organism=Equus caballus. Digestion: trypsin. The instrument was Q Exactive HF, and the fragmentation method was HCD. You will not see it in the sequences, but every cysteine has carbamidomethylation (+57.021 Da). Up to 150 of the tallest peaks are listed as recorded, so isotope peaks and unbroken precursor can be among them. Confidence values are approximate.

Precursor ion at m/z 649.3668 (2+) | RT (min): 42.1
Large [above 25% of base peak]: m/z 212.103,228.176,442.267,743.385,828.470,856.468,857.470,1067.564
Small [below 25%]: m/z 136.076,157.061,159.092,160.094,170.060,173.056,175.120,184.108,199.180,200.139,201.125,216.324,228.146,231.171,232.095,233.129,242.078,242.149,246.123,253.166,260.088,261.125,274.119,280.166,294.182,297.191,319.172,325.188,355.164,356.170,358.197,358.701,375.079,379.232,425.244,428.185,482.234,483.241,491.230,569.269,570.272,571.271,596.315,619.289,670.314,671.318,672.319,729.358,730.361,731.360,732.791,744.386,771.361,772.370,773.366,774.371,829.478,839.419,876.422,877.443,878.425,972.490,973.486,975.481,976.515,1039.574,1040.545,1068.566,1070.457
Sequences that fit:
  IRPNDFIPNIV 90%
Chemical formula: C60H96N16O16
Mass error: +0.0 ppm
Intensity explained: 45%
From protein: Fibrinogen-like protein 1 (FGL1, A0A9L0SWS5)
Protein's organism: Equus caballus
Observed mass: 1296.719 Da
Stretches of unproven order: I1-D5, P8-N9, I10-V11
Labelled peaks: 231.171 y2, 253.166 b2-NH3, 325.188 int IPN, 425.244 y4-NH3, 442.267 y4, 596.315 b5, 743.385 b6, 744.386 b6 isotope, 828.470 a7, 829.478 a7 isotope, 856.468 b7, 857.470 b7 isotope, 1039.574 a9, 1067.564 b9, 1068.566 b9 isotope